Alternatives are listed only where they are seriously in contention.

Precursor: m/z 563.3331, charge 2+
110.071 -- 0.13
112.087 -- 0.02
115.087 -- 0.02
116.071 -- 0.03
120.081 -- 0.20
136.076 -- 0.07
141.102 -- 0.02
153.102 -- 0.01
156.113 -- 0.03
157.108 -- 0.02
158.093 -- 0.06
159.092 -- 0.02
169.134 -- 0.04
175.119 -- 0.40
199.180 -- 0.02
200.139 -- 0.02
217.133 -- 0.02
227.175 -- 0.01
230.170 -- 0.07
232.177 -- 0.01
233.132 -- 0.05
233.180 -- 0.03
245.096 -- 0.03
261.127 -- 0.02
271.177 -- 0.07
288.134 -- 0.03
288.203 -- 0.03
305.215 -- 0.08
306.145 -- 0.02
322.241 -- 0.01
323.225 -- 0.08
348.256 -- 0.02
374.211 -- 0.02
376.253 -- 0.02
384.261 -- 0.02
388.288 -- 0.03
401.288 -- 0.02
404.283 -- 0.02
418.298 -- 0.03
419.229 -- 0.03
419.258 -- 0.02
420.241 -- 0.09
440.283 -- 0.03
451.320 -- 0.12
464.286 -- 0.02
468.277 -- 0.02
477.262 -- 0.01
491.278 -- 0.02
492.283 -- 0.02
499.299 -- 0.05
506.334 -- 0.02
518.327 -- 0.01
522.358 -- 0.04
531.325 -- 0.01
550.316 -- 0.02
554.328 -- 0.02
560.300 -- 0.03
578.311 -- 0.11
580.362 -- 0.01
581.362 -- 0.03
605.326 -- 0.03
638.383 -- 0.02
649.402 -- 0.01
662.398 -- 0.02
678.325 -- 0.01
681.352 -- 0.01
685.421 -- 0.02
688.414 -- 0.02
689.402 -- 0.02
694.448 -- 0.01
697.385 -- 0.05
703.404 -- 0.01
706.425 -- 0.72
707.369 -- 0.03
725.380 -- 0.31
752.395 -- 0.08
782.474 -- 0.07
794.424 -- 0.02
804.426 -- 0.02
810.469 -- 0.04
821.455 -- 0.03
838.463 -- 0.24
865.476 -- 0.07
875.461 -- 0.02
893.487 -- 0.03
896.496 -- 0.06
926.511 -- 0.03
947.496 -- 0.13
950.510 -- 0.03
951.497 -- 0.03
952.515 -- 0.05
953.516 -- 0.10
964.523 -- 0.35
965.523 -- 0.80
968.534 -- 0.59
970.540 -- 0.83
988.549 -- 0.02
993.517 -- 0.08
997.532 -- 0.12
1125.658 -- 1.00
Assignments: 175.119 [y1 +R]; 288.203 [y2 +I]; 401.288 [y3 +L]; 649.402 [y5 +TF]; 706.425 [y6 +G]; 420.241 [b1 +(+304.21)-D]; 477.262 [b2 +G]; 578.311 [b3 +T]; 725.380 [b4 +F]; 838.463 [b5 +L]; 157.108 [y1-H2O]; 158.093 [y1-NH3]; 271.177 [y2-NH3]; 384.261 [y3-NH3]; 531.325 [y4-NH3]; 688.414 [y6-H2O]; 689.402 [y6-NH3]; 560.300 [b3-H2O]; 707.369 [b4-H2O]; 550.316 [a3]; 697.385 [a4]; 810.469 [a5]; 554.328 [p-H2O²⁺]; 1125.658 [p]; 288.134 [internal GTF-H2O]; 306.145 [internal GTF]; 419.229 [internal GTFL]; 112.087 [imm. R-NH3]; 120.081 [imm. F]; 305.215 [cleaved tag]
Peptide matches:
1. (+304.21)-DGTFLIR	0.65
2. (+304.21)-DGTFLLR	0.35
Neutral mass: 1124.652 Da

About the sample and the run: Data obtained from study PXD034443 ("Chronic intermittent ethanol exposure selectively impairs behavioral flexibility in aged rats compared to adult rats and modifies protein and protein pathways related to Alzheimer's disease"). The sample under study is from Rattus norvegicus. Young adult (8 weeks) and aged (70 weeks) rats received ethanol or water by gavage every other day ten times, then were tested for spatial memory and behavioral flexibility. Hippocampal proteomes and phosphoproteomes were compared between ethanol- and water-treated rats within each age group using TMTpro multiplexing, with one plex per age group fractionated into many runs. Protein cleavage by trypsin. MS instrument: Q Exactive HF.